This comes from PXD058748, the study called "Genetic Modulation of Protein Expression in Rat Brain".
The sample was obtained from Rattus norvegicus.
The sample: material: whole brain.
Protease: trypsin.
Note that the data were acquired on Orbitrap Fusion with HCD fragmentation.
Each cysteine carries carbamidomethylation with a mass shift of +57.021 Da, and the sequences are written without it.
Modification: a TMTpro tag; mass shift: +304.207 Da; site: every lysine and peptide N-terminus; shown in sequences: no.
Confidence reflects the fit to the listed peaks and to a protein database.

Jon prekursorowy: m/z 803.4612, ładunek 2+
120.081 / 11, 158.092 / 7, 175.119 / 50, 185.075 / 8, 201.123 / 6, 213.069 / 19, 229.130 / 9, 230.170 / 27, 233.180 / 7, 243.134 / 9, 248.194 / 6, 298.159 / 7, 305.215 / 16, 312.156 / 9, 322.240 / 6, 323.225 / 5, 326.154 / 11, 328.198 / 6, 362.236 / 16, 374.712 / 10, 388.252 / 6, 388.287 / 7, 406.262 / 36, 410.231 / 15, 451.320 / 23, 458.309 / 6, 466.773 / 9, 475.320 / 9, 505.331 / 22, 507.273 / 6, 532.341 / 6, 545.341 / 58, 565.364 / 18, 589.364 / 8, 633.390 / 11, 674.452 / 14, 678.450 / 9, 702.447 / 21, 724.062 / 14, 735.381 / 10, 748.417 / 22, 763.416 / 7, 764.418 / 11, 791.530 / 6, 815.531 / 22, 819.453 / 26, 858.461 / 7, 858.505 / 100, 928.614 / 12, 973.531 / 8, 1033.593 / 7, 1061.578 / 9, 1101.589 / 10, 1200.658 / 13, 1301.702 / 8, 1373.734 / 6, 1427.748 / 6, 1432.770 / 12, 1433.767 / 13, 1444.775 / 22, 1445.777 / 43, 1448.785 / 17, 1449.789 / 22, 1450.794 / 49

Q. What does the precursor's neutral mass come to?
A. First m/z − 1.00728, then × 2: 1604.908 Da.

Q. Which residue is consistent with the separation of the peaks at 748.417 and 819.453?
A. The distance between the peaks is 71.036, which fits the residue mass of alanine (A), 71.037.

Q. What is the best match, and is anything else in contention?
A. TVQDALESLVAR (99%)

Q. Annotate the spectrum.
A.
158.092 y1-NH3
175.119 y1
229.130 y2-NH3
305.215 cleaved tag
328.198 y3-NH3
406.262 b1
458.309 y4
505.331 b2
545.341 y5
633.390 b3
748.417 b4
819.453 b5
858.505 y8
973.531 y9
1061.578 b7
1101.589 y10
1200.658 y11
Looks chimeric with: GLGGLILINK (2+, m/z 803.53): y1 451.320, b2 475.320, b3 532.341, y2 565.364, b4 589.364, y3 678.450, b5 702.447, y4 791.530, b6 815.531, b7 928.614